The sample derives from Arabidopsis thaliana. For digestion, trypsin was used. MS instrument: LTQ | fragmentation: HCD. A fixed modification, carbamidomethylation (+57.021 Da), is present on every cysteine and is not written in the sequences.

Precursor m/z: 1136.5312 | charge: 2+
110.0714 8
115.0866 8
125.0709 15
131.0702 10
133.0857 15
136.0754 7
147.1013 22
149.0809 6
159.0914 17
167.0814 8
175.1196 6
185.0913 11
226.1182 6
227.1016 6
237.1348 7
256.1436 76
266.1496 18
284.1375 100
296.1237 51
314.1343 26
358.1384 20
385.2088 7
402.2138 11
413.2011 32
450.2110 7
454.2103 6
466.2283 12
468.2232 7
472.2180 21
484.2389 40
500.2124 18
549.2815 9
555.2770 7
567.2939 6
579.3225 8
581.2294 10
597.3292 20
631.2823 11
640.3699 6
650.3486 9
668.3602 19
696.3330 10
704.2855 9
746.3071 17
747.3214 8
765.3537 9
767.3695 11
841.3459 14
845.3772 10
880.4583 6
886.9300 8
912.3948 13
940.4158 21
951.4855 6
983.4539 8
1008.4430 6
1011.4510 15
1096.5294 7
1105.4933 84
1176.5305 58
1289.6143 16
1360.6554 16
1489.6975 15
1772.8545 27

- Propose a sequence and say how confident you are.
  DTPWPSVEAIAPYVDNDHVF
Reliability: 0.99

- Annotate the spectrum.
  110.0714  H immonium
136.0754  Y immonium
159.0914  W immonium
296.1237  b3-H2O
314.1343  b3
385.2088  EAIA internal
402.2138  y3
413.2011  PSVE internal
468.2232  PWPS internal
472.2180  a4
484.2389  PSVEA internal
500.2124  b4
567.2939  PWPSV internal
631.2823  y5
696.3330  PWPSVE internal
704.2855  PYVDND internal
746.3071  y6
765.3537  b7-H2O
845.3772  y7
886.9300  y16²⁺
983.4539  b9
1008.4430  y8
1096.5294  b10
1105.4933  y9
1176.5305  y10
1289.6143  y11
1360.6554  y12
1489.6975  y13
1772.8545  y16

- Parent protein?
  Eukaryotic translation initiation factor 3 subunit L (Q8H152), residues 64 to 83 (not unique: other genes encoding it, 6).

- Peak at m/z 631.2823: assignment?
  m/z 631.2823 is identified as y5, representing the last 5 residues (NDHVF), charge 1+.

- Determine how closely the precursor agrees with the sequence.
  With a calculated m/z of 1136.5315, the error comes to -0.2 ppm.

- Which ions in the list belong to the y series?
  y3, y5, y6, y7, y8, y9, y10, y11, y12, y13 and y16.